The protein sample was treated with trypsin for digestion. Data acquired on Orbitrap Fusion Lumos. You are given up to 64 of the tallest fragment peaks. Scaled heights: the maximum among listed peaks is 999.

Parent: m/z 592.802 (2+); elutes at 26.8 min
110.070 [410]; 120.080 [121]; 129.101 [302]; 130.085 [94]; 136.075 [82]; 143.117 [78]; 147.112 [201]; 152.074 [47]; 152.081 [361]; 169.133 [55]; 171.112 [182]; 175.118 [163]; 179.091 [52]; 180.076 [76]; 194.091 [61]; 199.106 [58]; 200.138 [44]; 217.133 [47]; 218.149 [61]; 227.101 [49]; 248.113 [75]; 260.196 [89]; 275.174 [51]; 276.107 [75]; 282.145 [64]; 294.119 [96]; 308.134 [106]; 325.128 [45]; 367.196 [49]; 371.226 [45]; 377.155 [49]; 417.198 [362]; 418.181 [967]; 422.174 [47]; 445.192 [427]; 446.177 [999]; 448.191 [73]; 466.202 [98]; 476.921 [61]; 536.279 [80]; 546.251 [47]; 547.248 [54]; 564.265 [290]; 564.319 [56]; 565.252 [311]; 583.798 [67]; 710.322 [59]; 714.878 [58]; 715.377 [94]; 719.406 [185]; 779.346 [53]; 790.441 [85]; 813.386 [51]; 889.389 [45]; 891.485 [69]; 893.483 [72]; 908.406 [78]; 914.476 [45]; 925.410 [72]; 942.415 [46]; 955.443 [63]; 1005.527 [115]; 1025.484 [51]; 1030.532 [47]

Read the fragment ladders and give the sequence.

Precursor record: m/z 592.802 | charge 2+ | neutral mass 1183.589 Da.

We read the y series from the C-terminus, starting from water plus a proton (19.018):
y1 147.112: +128.094 = K
y2 260.196: +113.084 = L/I
y ion 719.406: +459.210 = a gap that this step does not resolve
y ion 790.441: +71.035 = A
y ion 891.485: +101.044 = T
y ion 1005.527: +114.042 = N
Subtract the last y ion from the whole peptide (MH+): 179.07 = H with the terminal +42.01

For the b series, read from the N-terminus and start from a proton (1.007):
b1 180.076: +179.069 = H with the terminal +42.01
b2 294.119: +114.043 = N
b4 466.202: +172.083 = perhaps A + T (order unknown)
b6 710.322: +244.120 = perhaps F + P, or L/I + M (order unknown)
b8 925.410: +215.088 = perhaps N + T, or Q + S (order unknown)
Mass difference, last b ion to MH+ minus H2O: 241.18 = perhaps K + L/I (order unknown)

So far the sequence reads [+42.0106]-HNTA<244.120><215.088>LK, with masses in place of the unread parts. I and L are not distinguished.

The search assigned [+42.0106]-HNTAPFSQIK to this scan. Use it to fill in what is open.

The gap of 244.120 is PF, calculated 244.121.
The gap of 215.088 is SQ, calculated 215.091.
The whole peptide comes to 1183.599 Da, against 1183.589 measured.

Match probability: 0.90
Ions assigned: H immonium at 110.070; F immonium at 120.080; y1-H2O at 129.101; y1-NH3 at 130.085; y1 at 147.112; a1 at 152.081; b1 at 180.076; y2 at 260.196; b2-H2O at 276.107; b2 at 294.119; y3-NH3 at 371.226; b3-H2O at 377.155; b4-H2O at 448.191; b4 at 466.202; p-H2O++ at 583.798; b6 at 710.322; y6 at 719.406; b7-H2O at 779.346; y7 at 790.441; y8 at 891.485; b8 at 925.410; y9 at 1005.527